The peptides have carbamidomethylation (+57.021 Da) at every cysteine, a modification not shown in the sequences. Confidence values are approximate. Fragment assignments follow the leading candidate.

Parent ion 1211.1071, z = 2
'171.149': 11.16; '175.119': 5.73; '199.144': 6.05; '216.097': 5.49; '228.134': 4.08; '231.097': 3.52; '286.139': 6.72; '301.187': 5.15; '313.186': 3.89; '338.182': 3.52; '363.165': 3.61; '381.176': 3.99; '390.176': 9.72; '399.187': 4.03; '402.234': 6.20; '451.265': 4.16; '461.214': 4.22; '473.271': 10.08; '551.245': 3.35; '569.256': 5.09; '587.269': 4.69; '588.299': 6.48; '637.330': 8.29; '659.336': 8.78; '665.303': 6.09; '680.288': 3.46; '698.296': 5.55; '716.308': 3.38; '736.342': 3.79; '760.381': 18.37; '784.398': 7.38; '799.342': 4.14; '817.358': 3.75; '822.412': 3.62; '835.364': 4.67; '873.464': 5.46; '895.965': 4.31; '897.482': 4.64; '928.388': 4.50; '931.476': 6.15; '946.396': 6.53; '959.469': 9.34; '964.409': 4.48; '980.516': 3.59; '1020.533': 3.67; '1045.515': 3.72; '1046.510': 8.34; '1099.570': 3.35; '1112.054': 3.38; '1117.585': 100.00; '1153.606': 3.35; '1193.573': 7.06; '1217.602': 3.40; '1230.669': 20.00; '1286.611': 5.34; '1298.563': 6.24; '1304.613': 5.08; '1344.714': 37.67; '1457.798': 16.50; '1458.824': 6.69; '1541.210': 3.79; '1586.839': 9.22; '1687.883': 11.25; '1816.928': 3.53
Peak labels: 228.13 internal-IN, 231.10 internal-TE, 301.19 y3, 399.19 b4-H2O, 402.23 y4, 473.27 y5, 587.27 b6-H2O, 588.30 y6, 659.34 y7, 716.31 b7-H2O, 760.38 y8, 817.36 b8-H2O, 835.36 b8, 873.46 y9, 946.40 b9-H2O, 964.41 b9, 1020.53 y10, 1099.57 y11-H2O, 1117.59 y11, 1230.67 y12, 1286.61 b12-H2O, 1304.61 b12, 1344.71 y13, 1457.80 y14, 1586.84 y15, 1687.88 y16, 1816.93 y17
Peptide: ELSSSTETEINLPFITADATGPK (prob. 99%)
Chemical formula: C105H169N25O40; Explained intensity: 61%; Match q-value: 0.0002; Measured neutral mass: 2420.200 Da

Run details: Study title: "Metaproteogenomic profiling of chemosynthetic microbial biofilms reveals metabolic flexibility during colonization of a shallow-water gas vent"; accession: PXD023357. The sample: organism: microbial mat metagenome (Epsilon- and Gammaproteobacteria); material: filamentous microbial biofilm; setting: shallow-water marine gas vent, about 3 m depth; extract: total protein, Laemmli buffer and urea, in-gel trypsin digest; method: label-free nanoLC-MS/MS, C18, Q Exactive HF, data-dependent acquisition. The protease used was trypsin.